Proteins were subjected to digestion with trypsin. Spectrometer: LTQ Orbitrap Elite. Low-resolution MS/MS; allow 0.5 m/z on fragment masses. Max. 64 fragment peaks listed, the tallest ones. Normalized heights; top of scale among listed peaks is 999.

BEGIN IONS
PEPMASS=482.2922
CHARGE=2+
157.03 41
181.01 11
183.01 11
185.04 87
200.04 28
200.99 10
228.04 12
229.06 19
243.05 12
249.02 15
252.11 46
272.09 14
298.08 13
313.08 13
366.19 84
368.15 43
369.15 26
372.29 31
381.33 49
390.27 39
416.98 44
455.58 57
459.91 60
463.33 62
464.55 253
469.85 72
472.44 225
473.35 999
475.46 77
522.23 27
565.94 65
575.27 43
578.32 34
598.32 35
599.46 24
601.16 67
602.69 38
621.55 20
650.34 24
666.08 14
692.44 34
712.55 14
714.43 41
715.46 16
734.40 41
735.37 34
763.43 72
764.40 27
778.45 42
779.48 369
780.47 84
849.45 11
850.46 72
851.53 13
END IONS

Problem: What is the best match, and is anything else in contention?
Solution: IASNVLNTK[Label:2H(4)] (prob. 0.99)

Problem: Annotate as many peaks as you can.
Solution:
157.03: a2+
185.04: b2+
252.11: y2+
366.19: y3+
368.15: b4-H2O+
390.27: y7++
473.35: p-H2O++
578.32: y5+
598.32: b6+
692.44: y6+
779.48: y7+
780.47: y7+ isotope
850.46: y8+
851.53: y8+ isotope

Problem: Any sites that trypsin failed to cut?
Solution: None.